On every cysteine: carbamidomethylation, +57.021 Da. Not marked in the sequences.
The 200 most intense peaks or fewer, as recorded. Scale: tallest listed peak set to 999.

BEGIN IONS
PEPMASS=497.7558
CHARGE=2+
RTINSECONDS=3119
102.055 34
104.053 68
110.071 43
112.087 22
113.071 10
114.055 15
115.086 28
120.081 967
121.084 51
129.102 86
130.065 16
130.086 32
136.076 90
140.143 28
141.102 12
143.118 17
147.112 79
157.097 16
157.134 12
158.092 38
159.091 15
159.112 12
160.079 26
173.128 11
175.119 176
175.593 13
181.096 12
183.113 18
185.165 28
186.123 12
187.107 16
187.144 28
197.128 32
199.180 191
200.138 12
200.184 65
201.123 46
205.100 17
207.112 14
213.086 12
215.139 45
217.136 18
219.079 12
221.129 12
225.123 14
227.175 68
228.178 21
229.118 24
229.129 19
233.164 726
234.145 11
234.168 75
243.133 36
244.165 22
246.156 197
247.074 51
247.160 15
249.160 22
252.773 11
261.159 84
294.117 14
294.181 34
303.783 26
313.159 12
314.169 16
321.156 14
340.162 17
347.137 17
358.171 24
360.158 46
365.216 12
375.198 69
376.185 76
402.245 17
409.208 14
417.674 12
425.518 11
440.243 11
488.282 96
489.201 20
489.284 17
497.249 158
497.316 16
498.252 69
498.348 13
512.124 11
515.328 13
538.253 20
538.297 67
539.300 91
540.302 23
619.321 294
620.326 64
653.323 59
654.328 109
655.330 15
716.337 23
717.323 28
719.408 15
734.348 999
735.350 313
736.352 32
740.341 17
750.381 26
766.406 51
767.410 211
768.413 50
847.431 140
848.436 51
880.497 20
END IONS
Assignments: 175.119 y1+; 246.156 y2+; 375.198 y3+; 488.282 y4+; 619.321 y5+; 734.348 y6+; 847.431 y7+; 261.159 b2+; 376.185 b3+; 158.092 y1-NH3+; 229.129 y2-NH3+; 716.337 y6-H2O+; 717.323 y6-NH3+; 358.171 b3-H2O+; 233.164 a2+; 201.123 int ID-CO; 215.139 int LE-CO; 219.079 int DM-CO; 225.123 int LE-H2O; 229.118 int ID; 243.133 int LE; 247.074 int DM; 314.169 int LEA; 360.158 int IDM; 489.201 int DMLE; 102.055 imm(E); 104.053 imm(M); 112.087 imm(R-NH3); 120.081 imm(F); 121.084 imm(F) isotope; 234.168 a2+ isotope; 247.160 y2+ isotope; 489.284 y4+ isotope; 620.326 y5+ isotope; 735.350 y6+ isotope; 736.352 y6+ 2nd isotope; 848.436 y7+ isotope
Potential peptides:
* FIDMLEAR (confidence 99%)
Precursor mass error: +1.7 ppm
Matched intensity: 67%
From protein: RNA helicase (LOC116288721, A0A6P8H4Y0)
Location: 276-283
Observed mass: 993.497 Da
Order not fixed by the main ion series: none

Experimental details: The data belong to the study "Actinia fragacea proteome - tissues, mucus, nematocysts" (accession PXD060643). The sample was sourced from Actinia fragacea. Sample conditions: material: nematocysts; extract: SDT buffer protein extract, trypsin digest. Protein digestion was performed with trypsin. Acquired on Q Exactive HF.